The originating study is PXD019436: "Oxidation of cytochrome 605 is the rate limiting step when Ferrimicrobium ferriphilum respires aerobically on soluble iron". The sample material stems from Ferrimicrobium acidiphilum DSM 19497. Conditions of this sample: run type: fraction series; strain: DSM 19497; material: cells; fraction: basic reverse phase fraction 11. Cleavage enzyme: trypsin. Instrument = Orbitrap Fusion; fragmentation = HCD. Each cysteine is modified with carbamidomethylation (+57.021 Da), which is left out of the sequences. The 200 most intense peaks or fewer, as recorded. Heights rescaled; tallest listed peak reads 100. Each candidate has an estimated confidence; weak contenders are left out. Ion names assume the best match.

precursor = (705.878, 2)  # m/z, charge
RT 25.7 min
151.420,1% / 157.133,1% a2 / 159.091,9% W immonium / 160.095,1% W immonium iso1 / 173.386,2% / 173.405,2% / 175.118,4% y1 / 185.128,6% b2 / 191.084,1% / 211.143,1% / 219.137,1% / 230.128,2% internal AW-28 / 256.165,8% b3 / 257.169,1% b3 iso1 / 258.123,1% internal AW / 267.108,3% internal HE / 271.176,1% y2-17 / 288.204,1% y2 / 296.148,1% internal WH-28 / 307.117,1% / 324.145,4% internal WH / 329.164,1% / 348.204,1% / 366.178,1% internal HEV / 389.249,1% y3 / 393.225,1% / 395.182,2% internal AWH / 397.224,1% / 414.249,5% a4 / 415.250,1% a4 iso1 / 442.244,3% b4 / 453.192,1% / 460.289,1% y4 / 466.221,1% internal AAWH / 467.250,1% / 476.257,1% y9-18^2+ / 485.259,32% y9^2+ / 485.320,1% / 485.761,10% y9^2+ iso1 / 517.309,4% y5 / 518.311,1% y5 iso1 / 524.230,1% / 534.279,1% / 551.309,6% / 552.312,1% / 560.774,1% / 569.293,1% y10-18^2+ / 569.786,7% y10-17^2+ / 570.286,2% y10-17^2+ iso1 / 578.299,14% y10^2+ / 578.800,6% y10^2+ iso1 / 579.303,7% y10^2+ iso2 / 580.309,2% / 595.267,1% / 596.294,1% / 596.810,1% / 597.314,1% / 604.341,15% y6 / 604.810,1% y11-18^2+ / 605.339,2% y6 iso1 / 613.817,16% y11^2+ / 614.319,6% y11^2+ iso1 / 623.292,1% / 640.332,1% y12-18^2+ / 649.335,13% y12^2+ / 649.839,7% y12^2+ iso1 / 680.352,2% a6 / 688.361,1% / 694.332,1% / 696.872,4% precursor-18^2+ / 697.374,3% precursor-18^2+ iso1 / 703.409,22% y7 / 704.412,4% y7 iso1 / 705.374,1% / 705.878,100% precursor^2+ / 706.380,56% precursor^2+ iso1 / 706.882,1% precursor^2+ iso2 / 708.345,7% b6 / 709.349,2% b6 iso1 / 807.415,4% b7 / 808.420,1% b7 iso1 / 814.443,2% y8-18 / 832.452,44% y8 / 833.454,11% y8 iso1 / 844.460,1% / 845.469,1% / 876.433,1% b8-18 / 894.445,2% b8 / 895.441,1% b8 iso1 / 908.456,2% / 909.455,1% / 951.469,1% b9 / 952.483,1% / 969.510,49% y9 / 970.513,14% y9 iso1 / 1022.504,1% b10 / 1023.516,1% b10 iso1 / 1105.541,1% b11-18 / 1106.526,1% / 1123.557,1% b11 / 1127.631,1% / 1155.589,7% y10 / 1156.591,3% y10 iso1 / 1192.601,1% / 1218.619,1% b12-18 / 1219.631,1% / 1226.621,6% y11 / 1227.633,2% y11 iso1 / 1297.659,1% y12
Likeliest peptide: IAAWHEVSGATIR
Certainty: confident
Other possibilities: n/a
PTMs: none; Monoisotopic mass: 1409.7415 Da; Share of listed intensity explained: 93%; Cleavages seen: 12 of 12; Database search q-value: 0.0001; Protein: NAD dependent epimerase/dehydratase family protein (FEAC_10160, A0A0D8FYD1); Species: Ferrimicrobium acidiphilum; Order taken from the database: none